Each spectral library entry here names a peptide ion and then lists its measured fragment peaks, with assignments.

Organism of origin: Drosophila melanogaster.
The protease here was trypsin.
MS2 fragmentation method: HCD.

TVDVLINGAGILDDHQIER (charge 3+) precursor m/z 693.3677
101.07/13 (imm(Q))
110.07/13 (imm(H))
120.08/11
136.08/7
143.12/6
155.12/4
158.09/4 (y1-NH3)
166.09/5
172.07/11 (NG internal)
173.13/100 (a2)
175.12/23 (y1)
183.11/3 (b2-H2O)
184.07/3
185.17/4
186.09/3 (GAG internal)
187.11/36 (VD-CO internal)
197.13/6
199.18/8 (LI-CO internal)
201.12/29 (b2)
214.16/3 (QI-CO internal)
215.10/27 (VD internal)
225.10/3 (DH-CO internal)
226.08/5
227.18/4 (LI internal)
228.13/4 (IN internal)
229.17/3
230.17/11
242.15/4 (QI internal)
243.11/7 (NGA internal)
249.10/3
253.09/8 (DH internal)
266.12/9 (HQ internal)
271.18/3
283.10/4
285.16/4 (ING internal)
300.13/6 (NGAG internal)
304.16/3 (y2)
311.17/4
316.15/29 (b3)
328.19/7 (DVL internal)
361.20/3
368.12/4 (DDH internal)
368.19/6
376.28/3
381.15/4 (DHQ internal)
385.15/3
387.22/3
417.25/6 (y3)
430.25/4
481.21/3 (LDDH internal)
496.18/5 (DDHQ internal)
498.23/4
501.29/4
545.30/5 (y4)
558.31/11
609.26/7
625.35/3
665.34/3 (y5-NH3)
671.39/5
682.36/31 (y5)
797.39/13 (y6)
912.42/7 (y7)
1025.50/9 (y8)
1195.61/3 (y10)
Posterior probability: 0.99

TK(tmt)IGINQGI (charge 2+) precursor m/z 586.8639
115.05/5
132.08/25
132.10/20 (y1)
143.12/48
168.08/6
171.11/13 (y2-H2O)
186.09/6
189.12/11 (y2)
209.06/6
211.18/4
226.08/16
230.17/28 (intact tag)
243.11/20
254.15/7
264.19/6
265.09/5
266.08/7
277.70/15
283.10/8
299.17/22 (y3-H2O)
300.16/5 (y3-NH3)
301.22/7
315.21/7 (b4++)
331.22/20
338.14/4
348.25/14
349.72/5
357.76/100
371.76/10 (b5++)
386.26/5
396.19/12
397.17/6
405.24/5
406.27/8
411.26/5
414.20/5 (y4-NH3)
418.75/5
428.78/10 (b6++)
437.29/17
459.31/58 (b2)
492.81/5 (b7++)
512.80/4 (b8-NH3++)
544.40/10 (a3)
554.39/12 (b3-H2O)
556.33/4
556.37/7
572.40/27 (b3)
601.43/5 (a4)
629.42/78 (b4)
639.40/11
641.42/6
646.45/8
686.44/4
698.44/5
714.51/31 (a5)
726.44/13
740.45/8
742.51/29 (b5)
759.53/4
797.48/5
811.53/6
837.47/6
839.52/7 (b6-NH3)
856.55/20 (b6)
Posterior probability: 0.99